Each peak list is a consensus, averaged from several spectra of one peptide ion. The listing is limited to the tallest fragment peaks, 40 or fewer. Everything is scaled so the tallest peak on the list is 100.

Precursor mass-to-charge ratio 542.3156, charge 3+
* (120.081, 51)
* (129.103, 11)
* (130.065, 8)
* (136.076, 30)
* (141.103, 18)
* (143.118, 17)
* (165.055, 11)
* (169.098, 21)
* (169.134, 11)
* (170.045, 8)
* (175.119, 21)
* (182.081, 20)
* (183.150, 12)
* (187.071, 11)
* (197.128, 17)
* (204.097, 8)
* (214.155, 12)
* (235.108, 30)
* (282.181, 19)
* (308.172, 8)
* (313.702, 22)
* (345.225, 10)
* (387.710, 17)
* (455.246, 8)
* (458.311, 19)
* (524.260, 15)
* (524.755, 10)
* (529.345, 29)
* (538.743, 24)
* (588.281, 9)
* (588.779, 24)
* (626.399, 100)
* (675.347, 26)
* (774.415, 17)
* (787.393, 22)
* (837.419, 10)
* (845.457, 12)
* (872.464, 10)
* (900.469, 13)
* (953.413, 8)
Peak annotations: Imm-F (120.081) | PA-CO internal (141.103) | a2 (143.118) | PA internal (169.098) | VP-CO internal (169.134) | y1 (175.119) | VP internal (197.128) | PAL internal (282.181) | b3 (308.172) | y6++ (313.702) | y3 (345.225) | b4 (455.246) | y4 (458.311) | y5 (529.345) | y6 (626.399) | b7 (787.393) | b8 (900.469)
Leading candidate: LGHFFQGLVPALVAR (confidence 99%)
Calculated mass: 1623.9249 Da
Share of listed intensity explained: 54%
Protein: Inner membrane protein YjdF (yjdF, P39270)
Protein's organism: Escherichia coli

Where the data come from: The sample under study is from Escherichia coli. Frag. method: HCD.